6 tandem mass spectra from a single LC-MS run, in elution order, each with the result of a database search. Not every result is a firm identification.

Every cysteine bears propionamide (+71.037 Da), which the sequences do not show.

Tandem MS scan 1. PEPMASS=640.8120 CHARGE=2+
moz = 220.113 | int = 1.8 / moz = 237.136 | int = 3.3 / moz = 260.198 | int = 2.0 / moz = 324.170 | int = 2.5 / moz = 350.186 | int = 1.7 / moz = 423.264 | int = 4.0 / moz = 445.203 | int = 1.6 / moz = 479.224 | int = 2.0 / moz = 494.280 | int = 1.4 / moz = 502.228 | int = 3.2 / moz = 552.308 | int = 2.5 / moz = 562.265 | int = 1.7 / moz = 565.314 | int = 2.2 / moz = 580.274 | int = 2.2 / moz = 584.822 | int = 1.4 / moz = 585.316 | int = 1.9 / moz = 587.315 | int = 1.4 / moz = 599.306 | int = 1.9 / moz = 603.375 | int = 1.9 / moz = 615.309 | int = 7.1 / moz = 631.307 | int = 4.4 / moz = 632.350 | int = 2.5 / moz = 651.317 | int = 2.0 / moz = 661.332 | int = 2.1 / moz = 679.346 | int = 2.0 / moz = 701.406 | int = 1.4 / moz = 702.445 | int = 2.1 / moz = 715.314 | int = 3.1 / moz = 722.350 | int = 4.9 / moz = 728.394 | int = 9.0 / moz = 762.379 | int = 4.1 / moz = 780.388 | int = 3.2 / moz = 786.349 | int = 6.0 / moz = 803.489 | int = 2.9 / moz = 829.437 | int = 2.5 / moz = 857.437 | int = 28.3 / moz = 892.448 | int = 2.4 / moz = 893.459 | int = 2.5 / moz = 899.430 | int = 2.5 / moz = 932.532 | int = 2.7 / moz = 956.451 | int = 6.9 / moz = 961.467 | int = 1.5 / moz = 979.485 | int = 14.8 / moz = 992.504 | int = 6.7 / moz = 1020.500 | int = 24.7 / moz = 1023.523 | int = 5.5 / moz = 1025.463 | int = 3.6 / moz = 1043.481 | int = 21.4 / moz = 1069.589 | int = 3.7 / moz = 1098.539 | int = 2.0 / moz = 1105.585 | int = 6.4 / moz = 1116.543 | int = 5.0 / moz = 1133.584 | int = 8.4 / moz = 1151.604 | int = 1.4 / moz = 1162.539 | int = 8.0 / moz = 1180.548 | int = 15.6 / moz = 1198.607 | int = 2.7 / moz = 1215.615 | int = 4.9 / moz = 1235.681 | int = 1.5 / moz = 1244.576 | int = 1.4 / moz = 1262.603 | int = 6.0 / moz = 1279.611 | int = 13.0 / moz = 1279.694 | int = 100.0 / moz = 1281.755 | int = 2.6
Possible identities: unassigned

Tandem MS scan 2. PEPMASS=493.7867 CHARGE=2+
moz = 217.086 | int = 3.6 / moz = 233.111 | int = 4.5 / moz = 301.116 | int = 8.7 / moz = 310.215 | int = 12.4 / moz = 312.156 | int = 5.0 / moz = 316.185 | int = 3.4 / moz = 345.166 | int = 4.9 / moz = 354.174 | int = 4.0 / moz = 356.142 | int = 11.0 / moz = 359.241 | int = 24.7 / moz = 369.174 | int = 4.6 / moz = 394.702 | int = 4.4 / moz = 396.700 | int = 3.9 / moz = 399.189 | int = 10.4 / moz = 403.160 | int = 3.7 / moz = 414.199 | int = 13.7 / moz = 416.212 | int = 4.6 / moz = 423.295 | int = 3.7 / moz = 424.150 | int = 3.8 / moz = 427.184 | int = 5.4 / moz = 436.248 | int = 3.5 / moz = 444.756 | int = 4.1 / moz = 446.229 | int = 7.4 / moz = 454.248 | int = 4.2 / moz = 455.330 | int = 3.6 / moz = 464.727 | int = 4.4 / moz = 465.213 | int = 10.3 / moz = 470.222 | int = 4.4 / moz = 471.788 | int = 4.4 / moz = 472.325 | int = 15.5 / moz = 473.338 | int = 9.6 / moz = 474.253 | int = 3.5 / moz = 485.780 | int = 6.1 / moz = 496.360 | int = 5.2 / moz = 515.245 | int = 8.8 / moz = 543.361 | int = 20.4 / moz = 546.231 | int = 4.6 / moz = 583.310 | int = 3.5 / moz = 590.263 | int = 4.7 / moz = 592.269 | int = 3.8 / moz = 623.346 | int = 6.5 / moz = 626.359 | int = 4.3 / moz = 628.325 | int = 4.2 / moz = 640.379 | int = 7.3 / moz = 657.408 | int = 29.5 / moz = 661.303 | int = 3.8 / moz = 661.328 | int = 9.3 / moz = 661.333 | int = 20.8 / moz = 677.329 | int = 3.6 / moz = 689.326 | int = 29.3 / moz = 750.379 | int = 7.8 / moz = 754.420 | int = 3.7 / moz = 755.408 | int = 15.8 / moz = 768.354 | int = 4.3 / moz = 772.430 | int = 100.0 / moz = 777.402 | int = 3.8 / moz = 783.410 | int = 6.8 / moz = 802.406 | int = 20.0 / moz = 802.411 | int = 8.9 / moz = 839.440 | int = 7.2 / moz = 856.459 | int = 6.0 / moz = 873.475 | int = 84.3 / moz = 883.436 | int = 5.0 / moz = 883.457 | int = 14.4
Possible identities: no confident match

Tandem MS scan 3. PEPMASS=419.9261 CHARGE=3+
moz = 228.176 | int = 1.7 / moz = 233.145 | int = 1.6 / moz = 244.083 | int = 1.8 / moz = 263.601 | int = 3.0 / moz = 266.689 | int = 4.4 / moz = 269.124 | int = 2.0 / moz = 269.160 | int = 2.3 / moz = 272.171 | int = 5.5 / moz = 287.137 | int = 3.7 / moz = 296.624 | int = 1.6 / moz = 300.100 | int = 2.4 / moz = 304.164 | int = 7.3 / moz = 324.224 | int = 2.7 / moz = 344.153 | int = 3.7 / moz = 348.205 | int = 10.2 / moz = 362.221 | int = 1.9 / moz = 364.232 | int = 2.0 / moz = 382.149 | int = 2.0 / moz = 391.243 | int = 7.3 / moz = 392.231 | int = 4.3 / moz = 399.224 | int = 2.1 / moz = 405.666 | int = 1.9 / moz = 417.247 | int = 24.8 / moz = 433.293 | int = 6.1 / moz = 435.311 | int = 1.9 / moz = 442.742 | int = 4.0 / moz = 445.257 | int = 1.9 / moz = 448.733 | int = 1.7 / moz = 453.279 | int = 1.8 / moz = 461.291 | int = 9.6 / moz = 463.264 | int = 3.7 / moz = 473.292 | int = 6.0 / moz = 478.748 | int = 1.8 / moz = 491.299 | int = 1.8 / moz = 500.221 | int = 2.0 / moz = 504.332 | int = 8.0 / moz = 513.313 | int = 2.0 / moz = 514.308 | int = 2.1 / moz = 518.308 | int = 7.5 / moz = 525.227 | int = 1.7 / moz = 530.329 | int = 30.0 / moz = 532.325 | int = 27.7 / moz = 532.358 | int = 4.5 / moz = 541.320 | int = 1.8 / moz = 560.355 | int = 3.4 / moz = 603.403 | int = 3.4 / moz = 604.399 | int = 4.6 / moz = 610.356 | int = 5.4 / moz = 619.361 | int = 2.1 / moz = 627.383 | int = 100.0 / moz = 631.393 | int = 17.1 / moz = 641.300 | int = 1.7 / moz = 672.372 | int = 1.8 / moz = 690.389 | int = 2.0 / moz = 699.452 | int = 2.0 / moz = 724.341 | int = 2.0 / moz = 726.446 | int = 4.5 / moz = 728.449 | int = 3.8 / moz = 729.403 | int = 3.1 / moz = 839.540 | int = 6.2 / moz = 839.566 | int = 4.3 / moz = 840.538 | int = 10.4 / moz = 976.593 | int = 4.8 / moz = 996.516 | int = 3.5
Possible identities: unassigned

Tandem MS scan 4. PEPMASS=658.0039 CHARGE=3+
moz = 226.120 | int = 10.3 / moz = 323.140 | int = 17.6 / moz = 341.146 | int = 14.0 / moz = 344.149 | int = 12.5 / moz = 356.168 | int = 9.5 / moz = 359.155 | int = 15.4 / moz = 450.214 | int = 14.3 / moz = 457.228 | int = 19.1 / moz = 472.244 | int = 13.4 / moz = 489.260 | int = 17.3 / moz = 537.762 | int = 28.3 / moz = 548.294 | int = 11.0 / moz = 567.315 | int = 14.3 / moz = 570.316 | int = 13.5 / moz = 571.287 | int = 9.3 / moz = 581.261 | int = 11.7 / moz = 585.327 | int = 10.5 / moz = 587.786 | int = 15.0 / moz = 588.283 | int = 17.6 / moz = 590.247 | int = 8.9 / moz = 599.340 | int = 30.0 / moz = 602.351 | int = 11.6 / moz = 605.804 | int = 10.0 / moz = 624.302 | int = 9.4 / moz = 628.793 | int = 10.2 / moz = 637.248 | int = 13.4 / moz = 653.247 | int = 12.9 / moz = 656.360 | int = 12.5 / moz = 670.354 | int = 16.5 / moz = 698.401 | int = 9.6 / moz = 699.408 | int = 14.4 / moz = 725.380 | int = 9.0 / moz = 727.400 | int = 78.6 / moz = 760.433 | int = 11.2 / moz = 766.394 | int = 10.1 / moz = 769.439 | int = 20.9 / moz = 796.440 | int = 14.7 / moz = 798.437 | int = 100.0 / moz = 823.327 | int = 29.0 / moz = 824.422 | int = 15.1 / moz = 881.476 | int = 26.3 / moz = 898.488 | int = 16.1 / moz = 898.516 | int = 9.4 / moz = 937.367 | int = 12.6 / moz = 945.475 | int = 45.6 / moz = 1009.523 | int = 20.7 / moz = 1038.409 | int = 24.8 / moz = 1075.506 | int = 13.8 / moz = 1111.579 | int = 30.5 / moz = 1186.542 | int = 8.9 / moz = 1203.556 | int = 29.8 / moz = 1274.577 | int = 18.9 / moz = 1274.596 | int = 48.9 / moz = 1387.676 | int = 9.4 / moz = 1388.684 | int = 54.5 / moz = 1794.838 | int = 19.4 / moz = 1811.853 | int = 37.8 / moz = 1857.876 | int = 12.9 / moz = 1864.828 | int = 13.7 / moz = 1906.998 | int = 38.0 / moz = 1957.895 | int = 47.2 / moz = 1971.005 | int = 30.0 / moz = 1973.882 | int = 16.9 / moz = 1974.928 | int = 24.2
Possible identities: not identified

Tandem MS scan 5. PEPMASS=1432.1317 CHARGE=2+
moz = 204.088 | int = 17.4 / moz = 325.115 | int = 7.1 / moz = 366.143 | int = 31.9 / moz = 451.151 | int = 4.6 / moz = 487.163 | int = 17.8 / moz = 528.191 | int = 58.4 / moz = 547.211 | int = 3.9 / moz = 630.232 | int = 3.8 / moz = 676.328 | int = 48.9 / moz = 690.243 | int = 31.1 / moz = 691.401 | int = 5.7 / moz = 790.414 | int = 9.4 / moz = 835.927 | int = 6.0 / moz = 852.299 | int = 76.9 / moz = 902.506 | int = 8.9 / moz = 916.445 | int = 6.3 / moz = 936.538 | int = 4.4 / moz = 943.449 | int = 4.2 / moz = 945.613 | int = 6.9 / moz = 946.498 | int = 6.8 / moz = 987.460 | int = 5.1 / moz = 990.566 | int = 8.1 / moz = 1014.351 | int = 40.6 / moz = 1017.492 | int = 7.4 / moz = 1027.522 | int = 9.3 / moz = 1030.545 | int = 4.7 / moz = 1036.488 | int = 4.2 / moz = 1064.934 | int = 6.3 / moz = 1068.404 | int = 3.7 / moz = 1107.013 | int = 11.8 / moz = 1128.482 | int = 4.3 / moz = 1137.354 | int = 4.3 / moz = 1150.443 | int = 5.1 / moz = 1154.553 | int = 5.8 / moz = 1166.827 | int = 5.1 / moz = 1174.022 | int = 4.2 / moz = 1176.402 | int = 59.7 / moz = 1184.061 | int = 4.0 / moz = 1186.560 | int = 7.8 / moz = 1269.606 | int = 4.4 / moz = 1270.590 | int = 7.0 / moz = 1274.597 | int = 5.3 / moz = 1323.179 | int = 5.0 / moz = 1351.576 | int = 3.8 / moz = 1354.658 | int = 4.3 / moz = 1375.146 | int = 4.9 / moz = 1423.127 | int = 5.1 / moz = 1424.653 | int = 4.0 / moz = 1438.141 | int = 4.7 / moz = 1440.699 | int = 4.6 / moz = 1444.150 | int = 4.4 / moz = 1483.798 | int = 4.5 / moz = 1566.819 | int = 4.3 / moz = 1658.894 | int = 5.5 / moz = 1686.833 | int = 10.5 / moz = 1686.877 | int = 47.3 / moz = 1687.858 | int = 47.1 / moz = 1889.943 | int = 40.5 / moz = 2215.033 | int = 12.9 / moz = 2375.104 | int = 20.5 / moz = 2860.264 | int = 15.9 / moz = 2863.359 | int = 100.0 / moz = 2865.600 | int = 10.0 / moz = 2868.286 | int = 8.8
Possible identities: unknown

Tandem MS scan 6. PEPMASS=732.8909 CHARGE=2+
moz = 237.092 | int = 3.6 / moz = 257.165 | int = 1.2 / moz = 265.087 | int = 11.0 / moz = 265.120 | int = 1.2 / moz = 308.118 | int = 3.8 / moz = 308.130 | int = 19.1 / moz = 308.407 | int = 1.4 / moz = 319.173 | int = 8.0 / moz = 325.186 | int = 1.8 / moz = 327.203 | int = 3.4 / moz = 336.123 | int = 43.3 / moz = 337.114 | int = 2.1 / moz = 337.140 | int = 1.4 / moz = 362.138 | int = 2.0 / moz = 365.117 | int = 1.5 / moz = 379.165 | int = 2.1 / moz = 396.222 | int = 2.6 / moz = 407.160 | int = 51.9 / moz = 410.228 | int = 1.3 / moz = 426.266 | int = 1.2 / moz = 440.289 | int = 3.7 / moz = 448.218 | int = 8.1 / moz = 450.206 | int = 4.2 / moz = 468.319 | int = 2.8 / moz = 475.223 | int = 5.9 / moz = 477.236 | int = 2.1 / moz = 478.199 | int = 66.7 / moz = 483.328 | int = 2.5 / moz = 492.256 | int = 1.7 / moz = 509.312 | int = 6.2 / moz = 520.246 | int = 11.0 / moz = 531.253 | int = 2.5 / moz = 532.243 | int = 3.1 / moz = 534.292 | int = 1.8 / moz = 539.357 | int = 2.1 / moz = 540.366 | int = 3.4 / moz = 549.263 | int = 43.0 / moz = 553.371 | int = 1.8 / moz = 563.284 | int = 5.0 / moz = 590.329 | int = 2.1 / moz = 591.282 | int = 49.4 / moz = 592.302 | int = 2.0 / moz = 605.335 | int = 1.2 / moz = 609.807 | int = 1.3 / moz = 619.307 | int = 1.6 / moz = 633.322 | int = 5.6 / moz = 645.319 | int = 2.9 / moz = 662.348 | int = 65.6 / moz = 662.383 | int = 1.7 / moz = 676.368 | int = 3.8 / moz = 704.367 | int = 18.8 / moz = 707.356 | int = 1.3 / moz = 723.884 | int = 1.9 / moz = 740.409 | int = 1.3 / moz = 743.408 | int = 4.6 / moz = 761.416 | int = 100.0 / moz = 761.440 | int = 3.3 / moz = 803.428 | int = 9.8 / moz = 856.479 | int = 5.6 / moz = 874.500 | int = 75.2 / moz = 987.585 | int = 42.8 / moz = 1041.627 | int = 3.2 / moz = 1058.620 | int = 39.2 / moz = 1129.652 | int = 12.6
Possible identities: no reliable match

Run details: The sample under study is from Homo sapiens. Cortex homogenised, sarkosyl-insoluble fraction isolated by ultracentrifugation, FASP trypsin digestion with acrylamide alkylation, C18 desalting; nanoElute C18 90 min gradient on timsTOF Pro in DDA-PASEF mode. Protease for the digest: trypsin. The experiment used timsTOF Pro as its mass spectrometer.